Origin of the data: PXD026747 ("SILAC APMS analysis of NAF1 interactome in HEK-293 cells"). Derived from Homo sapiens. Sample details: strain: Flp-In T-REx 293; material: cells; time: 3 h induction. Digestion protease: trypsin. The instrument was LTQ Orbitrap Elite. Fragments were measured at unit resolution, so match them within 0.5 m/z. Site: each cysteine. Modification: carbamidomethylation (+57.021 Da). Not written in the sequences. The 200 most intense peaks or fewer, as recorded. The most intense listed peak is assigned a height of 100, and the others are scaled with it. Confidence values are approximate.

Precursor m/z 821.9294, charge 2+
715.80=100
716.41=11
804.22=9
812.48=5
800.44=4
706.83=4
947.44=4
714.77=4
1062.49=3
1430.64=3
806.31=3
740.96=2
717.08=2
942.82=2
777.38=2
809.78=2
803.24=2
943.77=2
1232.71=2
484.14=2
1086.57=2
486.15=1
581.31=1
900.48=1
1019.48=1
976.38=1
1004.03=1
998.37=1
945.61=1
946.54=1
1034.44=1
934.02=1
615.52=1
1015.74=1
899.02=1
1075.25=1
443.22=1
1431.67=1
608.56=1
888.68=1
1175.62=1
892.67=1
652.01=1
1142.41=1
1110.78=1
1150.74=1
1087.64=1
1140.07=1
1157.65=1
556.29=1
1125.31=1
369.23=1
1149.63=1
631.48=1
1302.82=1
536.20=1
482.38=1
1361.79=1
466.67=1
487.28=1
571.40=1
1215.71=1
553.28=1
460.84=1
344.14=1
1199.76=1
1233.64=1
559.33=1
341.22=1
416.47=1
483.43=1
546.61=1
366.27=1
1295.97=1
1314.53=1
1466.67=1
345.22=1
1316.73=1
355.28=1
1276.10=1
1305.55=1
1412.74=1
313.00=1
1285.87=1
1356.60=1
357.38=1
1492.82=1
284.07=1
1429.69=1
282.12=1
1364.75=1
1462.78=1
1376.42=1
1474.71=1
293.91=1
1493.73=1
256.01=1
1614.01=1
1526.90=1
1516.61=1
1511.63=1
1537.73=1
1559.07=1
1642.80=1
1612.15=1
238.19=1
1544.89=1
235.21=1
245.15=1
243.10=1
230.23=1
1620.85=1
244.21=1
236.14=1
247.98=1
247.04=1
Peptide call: LVPTGLDFGQEGFTR[Label:13C(6)]
Match confidence: 0.99
Calculated monoisotopic mass: 1641.8458 Da | Precursor mass error: -0.9 ppm | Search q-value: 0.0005 | Protein match: 28S rRNA (cytosine(4447)-C(5))-methyltransferase (NOP2, P46087) | Protein positions: 539-553 | Species: Homo sapiens
Assignments:
706.83	y13-H2O++
715.80	y13++
800.44	y7
947.44	y8
1062.49	y9
1232.71	y11
1233.64	y11 M+1
1430.64	y13
1431.67	y13 M+1